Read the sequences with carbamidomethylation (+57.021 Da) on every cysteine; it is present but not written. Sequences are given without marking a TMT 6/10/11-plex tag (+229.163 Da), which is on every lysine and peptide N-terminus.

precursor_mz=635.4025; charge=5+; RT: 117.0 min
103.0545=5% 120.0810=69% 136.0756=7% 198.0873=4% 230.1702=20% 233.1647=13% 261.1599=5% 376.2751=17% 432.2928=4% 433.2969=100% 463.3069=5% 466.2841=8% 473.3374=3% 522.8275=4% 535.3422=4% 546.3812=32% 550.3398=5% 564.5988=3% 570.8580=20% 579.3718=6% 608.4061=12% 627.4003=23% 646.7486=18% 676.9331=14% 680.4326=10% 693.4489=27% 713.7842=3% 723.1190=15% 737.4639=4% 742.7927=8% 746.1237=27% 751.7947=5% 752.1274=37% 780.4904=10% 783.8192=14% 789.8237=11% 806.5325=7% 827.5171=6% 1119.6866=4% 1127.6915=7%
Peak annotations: {"y1 +K": 376.2751, "y2 +G": 433.2969, "y3 +L": 546.3812, "y4 +F": 693.4489, "y5 +I": 806.5325, "b7++": 535.3422, "b8++ +A": 570.8580, "b9++ +I": 627.4003, "b10++ +V": 676.9331, "b12+++ +LK": 608.4061, "b13+++ +D": 646.7486, "b14+++ +T": 680.4326, "b15+++ +Q": 723.1190, "b16++ +S": 1127.6915, "b16+++": 752.1274, "b17+++ +I": 789.8237, "b18+++ +I": 827.5171, "int FL-CO": 233.1647, "int FL": 261.1599, "immonium F": 120.0810, "tag ion": 230.1702}
Likeliest peptide: VNRPFLIAIVLKDTQSIIFLGK (almost certain)
Modifications: only the fixed ones
Chemical formula: C142[13C]12H257N32[15N]3O35
Mass error: +1.3 ppm
Bonds covered: 14 of 21
Precursor neutral mass: 3171.976 Da
Order not shown by the fragments: V1-I7, L11-K12

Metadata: Origin (species): Bos taurus. Conditions of this sample: material: serum. Enzyme: trypsin. Note that the instrument was Q Exactive.